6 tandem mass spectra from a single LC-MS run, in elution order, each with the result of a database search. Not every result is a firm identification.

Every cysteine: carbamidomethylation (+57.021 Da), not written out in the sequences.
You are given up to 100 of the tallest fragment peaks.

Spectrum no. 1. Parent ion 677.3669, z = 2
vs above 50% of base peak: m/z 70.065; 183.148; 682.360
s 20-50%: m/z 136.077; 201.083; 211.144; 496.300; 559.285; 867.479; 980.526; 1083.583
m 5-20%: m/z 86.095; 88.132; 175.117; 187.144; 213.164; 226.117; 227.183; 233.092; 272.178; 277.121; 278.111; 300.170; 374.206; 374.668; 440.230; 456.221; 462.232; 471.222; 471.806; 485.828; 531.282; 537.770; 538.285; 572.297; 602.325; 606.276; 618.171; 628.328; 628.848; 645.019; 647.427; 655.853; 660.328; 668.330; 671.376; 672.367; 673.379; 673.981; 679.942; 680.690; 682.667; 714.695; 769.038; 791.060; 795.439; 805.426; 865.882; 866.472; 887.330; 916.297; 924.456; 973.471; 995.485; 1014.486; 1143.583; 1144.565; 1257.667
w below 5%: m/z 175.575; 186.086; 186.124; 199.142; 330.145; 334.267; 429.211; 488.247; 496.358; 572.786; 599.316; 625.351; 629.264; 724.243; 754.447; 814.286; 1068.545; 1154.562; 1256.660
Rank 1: PLYNAIGEHALR, secure
Cleavages seen: 10 of 11
Specificity: one end was not made by the enzyme
Residues the ladder does not order: A10-L11
Peak labels: 70.065 [P immonium], 86.095 [L/I immonium], 136.077 [Y immonium], 175.117 [y1], 183.148 [a2], 186.086 [internal-NA], 211.144 [b2], 278.111 [internal-YN], 374.206 [b3], 462.232 [internal-LYNA], 471.222 [b4-NH3], 488.247 [b4], 496.300 [y4], 559.285 [b5], 572.297 [y10++], 625.351 [y5], 628.848 [y11++], 672.367 [b6], 682.360 [y6], 795.439 [y7], 866.472 [y8], 980.526 [y9], 995.485 [b9], 1143.583 [y10], 1256.660 [y11]

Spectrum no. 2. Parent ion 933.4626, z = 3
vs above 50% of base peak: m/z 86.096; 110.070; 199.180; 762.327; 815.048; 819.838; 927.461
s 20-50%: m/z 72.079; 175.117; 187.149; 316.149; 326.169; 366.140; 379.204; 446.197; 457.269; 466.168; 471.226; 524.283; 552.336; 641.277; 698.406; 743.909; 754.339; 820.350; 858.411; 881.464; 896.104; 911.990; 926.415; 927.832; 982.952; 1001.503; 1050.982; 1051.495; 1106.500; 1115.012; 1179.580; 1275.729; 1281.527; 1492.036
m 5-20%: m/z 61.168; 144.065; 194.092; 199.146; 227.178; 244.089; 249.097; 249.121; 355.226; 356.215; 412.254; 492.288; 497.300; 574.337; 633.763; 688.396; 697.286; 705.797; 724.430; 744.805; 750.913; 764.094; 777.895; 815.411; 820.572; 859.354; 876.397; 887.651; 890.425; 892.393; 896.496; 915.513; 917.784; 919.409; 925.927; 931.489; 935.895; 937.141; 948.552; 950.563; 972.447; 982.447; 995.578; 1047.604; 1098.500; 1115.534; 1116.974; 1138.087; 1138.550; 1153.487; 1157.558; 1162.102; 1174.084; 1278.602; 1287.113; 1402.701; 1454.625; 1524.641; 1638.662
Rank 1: IIETLQHIVLN(+0.98)NQQDFHDDVSYR, probable; alternatively IIETLQHIVLNNQ(+0.98)QDFHDDVSYR, outside chance
The doubt is over which residue is modified.
Cleavages seen: 16 of 22
Residues the ladder does not order: N12-Q13, D15-F16, V20-Y22
Peak labels (best match): 72.079 [V immonium], 86.096 [L/I immonium], 110.070 [H immonium], 175.117 [y1], 199.180 [a2], 227.178 [b2], 356.215 [b3], 446.197 [y7++], 457.269 [b4], 492.288 [internal-LQHI], 524.283 [y4], 552.336 [b5-H2O], 641.277 [y10++], 698.406 [b6], 750.913 [b13-NH3++], 754.339 [y6], 762.327 [y12++], 819.838 [y13++], 876.397 [y14++], 925.927 [y15++], 927.461 [prec-H2O+++], 948.552 [b8], 982.447 [y16++], 982.952 [y16++ iso1], 1047.604 [b9], 1050.982 [y17++], 1106.500 [y18-NH3++], 1115.012 [y18++], 1153.487 [y9], 1275.729 [b11], 1281.527 [y10], 1638.662 [y13]

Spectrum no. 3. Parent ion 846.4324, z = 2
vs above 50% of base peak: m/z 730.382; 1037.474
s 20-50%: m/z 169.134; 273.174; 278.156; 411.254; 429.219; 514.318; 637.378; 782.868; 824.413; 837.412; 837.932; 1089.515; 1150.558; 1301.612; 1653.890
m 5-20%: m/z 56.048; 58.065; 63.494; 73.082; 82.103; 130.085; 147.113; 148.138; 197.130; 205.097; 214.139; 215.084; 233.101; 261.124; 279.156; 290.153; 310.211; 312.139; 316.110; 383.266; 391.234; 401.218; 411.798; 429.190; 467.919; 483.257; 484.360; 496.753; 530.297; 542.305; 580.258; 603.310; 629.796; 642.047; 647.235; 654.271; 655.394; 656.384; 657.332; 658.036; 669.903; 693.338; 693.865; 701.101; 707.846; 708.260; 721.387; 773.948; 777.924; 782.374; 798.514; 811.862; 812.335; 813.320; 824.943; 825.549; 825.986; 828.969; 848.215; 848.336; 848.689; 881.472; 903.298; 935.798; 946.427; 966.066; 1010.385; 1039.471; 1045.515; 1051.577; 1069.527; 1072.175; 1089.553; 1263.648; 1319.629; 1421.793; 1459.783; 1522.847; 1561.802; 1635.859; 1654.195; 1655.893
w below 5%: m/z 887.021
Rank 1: MTPVLLPEAVPDIMK and a potassium ion in place of a proton (+37.956 Da), position not fixed by the fragments, probable
Peak labels: 130.085 [y1-NH3], 147.113 [y1], 205.097 [a2], 215.084 [b2-H2O], 261.124 [y2-NH3], 278.156 [y2], 310.211 [internal-PVL], 312.139 [b3-H2O], 391.234 [y3], 429.219 [b4], 542.305 [b5], 603.310 [y5], 637.378 [b6-H2O], 655.394 [b6], 721.387 [y13-H2O++], 730.382 [y13++], 837.412 [prec-H2O++], 837.932 [prec-NH3++], 1037.474 [y9], 1089.553 [b10], 1150.558 [y10], 1263.648 [y11], 1301.612 [b12], 1459.783 [y13]

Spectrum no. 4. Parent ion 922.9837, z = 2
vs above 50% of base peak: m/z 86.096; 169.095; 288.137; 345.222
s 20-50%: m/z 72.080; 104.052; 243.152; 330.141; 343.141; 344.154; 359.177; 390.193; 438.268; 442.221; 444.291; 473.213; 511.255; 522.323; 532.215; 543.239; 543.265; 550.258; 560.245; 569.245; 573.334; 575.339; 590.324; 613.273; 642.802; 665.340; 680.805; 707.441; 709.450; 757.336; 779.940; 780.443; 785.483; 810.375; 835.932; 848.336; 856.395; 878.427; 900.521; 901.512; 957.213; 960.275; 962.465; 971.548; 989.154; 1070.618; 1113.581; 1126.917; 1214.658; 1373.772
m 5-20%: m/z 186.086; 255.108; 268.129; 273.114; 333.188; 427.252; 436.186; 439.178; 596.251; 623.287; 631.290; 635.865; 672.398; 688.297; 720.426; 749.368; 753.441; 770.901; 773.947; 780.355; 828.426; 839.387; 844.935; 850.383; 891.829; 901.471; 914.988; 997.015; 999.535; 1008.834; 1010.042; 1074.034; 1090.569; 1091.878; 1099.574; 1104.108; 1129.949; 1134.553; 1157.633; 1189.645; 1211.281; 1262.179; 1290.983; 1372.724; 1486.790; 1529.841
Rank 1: (+43.01)-LMANSAGSVADLVEVGIR, probable
Cleavages seen: 15 of 17
Residues the ladder does not order: G16-R18
Peak labels: 72.080 [V immonium], 86.096 [L/I immonium], 104.052 [M immonium], 288.137 [b2], 330.141 [internal-NSAG], 344.154 [internal-ANSA], 345.222 [y3], 359.177 [b3], 444.291 [y4], 473.213 [b4], 560.245 [b5], 573.334 [y5], 613.273 [b6-H2O], 631.290 [b6], 672.398 [y6], 688.297 [b7], 757.336 [b8-H2O], 770.901 [y16-NH3++], 785.483 [y7], 835.932 [y17-H2O++], 844.935 [y17++], 856.395 [b9-H2O], 900.521 [y8], 971.548 [y9], 1070.618 [y10], 1157.633 [y11], 1214.658 [y12], 1372.724 [y14], 1486.790 [y15]

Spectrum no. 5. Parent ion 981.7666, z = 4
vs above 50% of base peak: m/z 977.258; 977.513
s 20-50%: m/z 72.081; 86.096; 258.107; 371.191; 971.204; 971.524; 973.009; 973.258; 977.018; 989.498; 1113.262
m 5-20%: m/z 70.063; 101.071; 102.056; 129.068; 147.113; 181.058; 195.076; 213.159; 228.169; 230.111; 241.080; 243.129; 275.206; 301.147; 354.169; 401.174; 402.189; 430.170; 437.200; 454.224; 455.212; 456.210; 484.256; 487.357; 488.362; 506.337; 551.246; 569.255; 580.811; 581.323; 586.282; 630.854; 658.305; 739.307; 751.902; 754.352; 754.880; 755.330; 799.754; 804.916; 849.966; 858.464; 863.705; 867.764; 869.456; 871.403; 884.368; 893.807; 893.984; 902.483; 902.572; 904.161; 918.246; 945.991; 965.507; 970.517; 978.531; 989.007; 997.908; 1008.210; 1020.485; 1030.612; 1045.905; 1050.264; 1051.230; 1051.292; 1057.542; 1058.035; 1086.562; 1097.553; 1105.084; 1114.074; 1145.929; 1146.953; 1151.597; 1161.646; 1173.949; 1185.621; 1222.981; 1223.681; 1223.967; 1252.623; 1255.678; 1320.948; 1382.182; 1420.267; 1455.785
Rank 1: QELTNWEIAQTVLVALHSSSPTQEVMEEATLIVKK selected as M+1, favoured; alternatively QELTNWEIAQ(+0.98)TVLVALHSSSPTQEVMEEATLIVKK, outside chance
Deamidation and a 13C precursor both add about 1 Da.
Peak labels (best match): 70.063 [P immonium], 72.081 [V immonium], 86.096 [L/I immonium], 101.071 [a1], 102.056 [E immonium], 147.113 [y1], 213.159 [internal-VL], 228.169 [internal-VK], 230.111 [a2], 241.080 [b2-NH3], 258.107 [b2], 275.206 [y2], 301.147 [internal-AQT], 354.169 [b3-NH3], 371.191 [b3], 430.170 [internal-NWE], 454.224 [b4-H2O], 455.212 [b4-NH3], 487.357 [y4], 569.255 [b5-NH3], 581.323 [y10++], 586.282 [b5], 630.854 [y11++], 754.352 [b6-H2O], 755.330 [b6-NH3], 799.754 [y22+++], 849.966 [y15-NH3++], 858.464 [y15++], 884.368 [b7-NH3], 904.161 [y25+++], 965.507 [b17-NH3++], 970.517 [y27+++], 977.018 [prec-H2O++++], 977.258 [prec-NH3++++], 977.513 [prec-NH3++++ iso1], 989.007 [y18++], 1008.210 [y28+++], 1030.612 [y9], 1051.230 [y29+++], 1057.542 [y19++], 1058.035 [y19++ iso1], 1105.084 [y20-H2O++], 1113.262 [y30+++], 1114.074 [y20++], 1161.646 [y10], 1255.678 [y23++]

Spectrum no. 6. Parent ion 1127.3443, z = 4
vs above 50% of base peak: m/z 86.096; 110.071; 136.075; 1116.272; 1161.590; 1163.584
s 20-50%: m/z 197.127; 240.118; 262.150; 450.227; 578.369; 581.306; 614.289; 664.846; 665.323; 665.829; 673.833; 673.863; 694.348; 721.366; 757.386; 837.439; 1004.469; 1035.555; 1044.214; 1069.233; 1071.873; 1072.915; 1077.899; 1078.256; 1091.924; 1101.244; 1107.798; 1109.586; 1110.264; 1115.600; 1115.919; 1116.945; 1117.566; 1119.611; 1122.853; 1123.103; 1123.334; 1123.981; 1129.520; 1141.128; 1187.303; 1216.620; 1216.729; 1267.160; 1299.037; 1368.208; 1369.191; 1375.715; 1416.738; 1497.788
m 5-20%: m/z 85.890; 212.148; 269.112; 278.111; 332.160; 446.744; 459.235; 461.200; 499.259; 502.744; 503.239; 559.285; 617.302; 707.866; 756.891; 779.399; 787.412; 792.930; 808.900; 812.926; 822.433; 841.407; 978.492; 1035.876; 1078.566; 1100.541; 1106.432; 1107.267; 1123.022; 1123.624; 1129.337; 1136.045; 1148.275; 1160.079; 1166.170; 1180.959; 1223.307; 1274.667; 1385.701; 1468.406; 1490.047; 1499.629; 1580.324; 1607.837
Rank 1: IRNDDLNYIQTLLTVSLTLHLLQADEHTLPIAADLMTSSR selected as M+1, probable
Cleavages seen: 18 of 39
Residues the ladder does not order: I1-D4, L6-N7, Q10-T11, L12-T14, V15-L17, H20-L22, Q23-E26, P30-D34, L35-M36, T37-S38, S39-R40
Peak labels: 86.096 [L/I immonium], 110.071 [H immonium], 136.075 [Y immonium], 262.150 [y2], 278.111 [internal-NY], 332.160 [y3-NH3], 450.227 [y4], 499.259 [b4], 502.744 [b8++], 559.285 [b9++], 581.306 [y11++], 614.289 [b5], 664.846 [b11-H2O++], 665.323 [b11-NH3++], 665.829 [b11-NH3++ iso1], 673.833 [b11++], 694.348 [y6], 721.366 [b12-H2O++], 756.891 [y14++], 837.439 [b14++], 841.407 [b7], 978.492 [y18++], 1004.469 [b8], 1044.214 [b27+++], 1077.899 [b28+++], 1100.541 [b9-NH3], 1115.600 [b29+++], 1117.566 [b9], 1122.853 [prec-NH3++++], 1123.103 [prec-NH3++++ iso1], 1160.079 [y21++], 1161.590 [y11], 1216.620 [y22++], 1267.160 [y23++], 1274.667 [y12], 1375.715 [y13], 1416.738 [y26++], 1580.324 [y29++], 1607.837 [b28-NH3++]

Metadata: Cleavage enzyme: trypsin. Ions fragmented via CID.